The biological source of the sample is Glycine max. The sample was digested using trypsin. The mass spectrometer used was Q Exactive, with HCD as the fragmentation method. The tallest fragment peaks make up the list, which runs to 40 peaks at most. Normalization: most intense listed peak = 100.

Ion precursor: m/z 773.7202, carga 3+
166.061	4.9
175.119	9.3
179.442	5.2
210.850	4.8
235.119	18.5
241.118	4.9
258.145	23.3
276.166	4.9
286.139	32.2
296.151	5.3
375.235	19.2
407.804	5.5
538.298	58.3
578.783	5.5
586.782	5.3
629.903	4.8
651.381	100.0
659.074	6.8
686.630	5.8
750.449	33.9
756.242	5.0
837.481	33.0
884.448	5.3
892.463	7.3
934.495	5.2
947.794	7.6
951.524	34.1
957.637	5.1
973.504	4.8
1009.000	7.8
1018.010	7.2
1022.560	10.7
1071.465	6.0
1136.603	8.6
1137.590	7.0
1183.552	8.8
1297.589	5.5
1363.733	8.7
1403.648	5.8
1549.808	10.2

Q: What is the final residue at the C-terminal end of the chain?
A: Arginine (R).

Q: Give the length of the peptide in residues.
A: Residue count: 20.

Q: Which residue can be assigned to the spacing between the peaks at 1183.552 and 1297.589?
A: With a residue mass of 114.043, asparagine (N) matches the gap of 114.037.

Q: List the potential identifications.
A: N(deam)GIYSPHWNLNANSVIYVTR (confidence 95%)

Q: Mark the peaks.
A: 175.119 [y1]; 235.119 [internal PH]; 258.145 [a3]; 276.166 [y2]; 286.139 [b3]; 375.235 [y3]; 538.298 [y4]; 651.381 [y5]; 750.449 [y6]; 837.481 [y7]; 892.463 [y15 2+]; 934.495 [y8-NH3]; 951.524 [y8]; 1009.000 [y17-NH3 2+]; 1022.560 [y9]; 1136.603 [y10]; 1183.552 [b10]; 1297.589 [b11]; 1363.733 [y12]; 1549.808 [y13]